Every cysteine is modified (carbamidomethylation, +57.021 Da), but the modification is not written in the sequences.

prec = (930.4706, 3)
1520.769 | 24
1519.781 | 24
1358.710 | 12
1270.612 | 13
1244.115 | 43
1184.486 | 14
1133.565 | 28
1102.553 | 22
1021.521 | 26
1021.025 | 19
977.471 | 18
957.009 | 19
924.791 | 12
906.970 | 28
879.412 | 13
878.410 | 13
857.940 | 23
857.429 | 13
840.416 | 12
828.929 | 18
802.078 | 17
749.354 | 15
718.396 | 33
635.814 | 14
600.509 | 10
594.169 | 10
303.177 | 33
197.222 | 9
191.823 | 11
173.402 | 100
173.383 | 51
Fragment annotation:
y2: 303.177
y6: 749.354
y7: 878.410
y8: 977.471
y10: 1133.565
y11: 1270.612
y11++: 635.814
b14: 1519.781
b15++: 828.929
b16++: 857.429
b17++: 906.970
b19++: 1021.025
b20++: 1102.553
b23++: 1244.115
precursor-NH3+++: 924.791
y7 iso1: 879.412
b19++ iso1: 1021.521
Proposed peptide: SALDTVFRPLANAYHGVVQ(deam)YPADQR (90%)
Error: -1.2 ppm
Intensity explained: 51%
Bond coverage: 8 of 24
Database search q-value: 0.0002
Protein's organism: Ferrimicrobium acidiphilum
Precursor neutral mass: 2788.390 Da

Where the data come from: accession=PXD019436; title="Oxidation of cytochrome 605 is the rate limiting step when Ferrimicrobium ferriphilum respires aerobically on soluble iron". The sample material stems from Ferrimicrobium acidiphilum DSM 19497. Recorded for this sample: run type: fraction series; strain: DSM 19497; material: cells; fraction: basic reverse phase fraction 03. Protein digestion was performed with trypsin. MS2 spectra: HCD, acquired on Orbitrap Fusion.